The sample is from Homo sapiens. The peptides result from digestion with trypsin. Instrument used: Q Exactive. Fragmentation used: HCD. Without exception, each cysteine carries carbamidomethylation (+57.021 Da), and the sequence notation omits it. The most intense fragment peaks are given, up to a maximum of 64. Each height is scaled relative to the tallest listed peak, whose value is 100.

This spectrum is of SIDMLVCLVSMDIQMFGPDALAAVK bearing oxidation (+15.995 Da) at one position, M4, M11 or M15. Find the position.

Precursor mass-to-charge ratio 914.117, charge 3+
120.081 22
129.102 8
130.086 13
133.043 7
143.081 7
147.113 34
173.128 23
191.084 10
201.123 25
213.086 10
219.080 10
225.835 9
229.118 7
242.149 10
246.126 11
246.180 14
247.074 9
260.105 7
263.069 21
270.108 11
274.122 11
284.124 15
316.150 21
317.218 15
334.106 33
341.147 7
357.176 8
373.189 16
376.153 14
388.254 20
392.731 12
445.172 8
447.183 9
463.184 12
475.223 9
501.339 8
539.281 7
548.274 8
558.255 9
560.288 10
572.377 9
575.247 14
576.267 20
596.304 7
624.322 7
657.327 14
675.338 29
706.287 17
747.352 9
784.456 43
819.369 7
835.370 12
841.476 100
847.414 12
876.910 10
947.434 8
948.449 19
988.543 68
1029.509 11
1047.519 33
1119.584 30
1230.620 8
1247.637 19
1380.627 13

M4, not M11, is consistent with b(5) at 576.267, b(6) at 675.338 and b(9) at 1047.519. Putting the modification on M4 matches b(6) at 675.338, b(9) at 1047.519 and y(11) at 1119.584; putting it on M15 does not. M4 is the site: SIDM[Oxidation]LVCLVSMDIQMFGPDALAAVK.

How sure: 0.99
Explained peaks: {"147.113": "y(1)", "246.180": "y(2)", "317.218": "y(3)", "388.254": "y(4)", "501.339": "y(5)", "572.377": "y(6)", "784.456": "y(8)", "392.731": "y(8)++", "841.476": "y(9)", "988.543": "y(10)", "1119.584": "y(11)", "1247.637": "y(12)", "624.322": "y(12)++", "847.414": "y(16)++", "201.123": "b(2)", "316.150": "b(3)", "463.184": "b(4)", "576.267": "b(5)", "675.338": "b(6)", "835.370": "b(7)", "948.449": "b(8)", "1047.519": "b(9)", "1380.627": "b(12)", "129.102": "y(1)-H2O", "130.086": "y(1)-NH3", "1230.620": "y(12)-NH3", "445.172": "b(4)-H2O", "558.255": "b(5)-H2O", "657.327": "b(6)-H2O", "1029.509": "b(9)-H2O", "173.128": "a(2)", "548.274": "a(5)", "143.081": "int(AA)", "191.084": "int(SM-CO)", "213.086": "int(PD)", "219.080": "int(SM)", "229.118": "int(ID)", "242.149": "int(IQ)", "246.126": "int(CL-CO)", "247.074": "int(MD)", "260.105": "int(VC)", "263.069": "int(DM[Oxidation])", "270.108": "int(GPD)", "274.122": "int(CL)", "284.124": "int(PDA)", "334.106": "int(SMD)", "341.147": "int(GPDA)", "357.176": "int(DIQ)", "373.189": "int(LVC)", "376.153": "int(IDM[Oxidation])", "475.223": "int(DM[Oxidation]LV)", "539.281": "int(PDALAA)", "120.081": "imm(F)", "133.043": "imm(C(cam))"}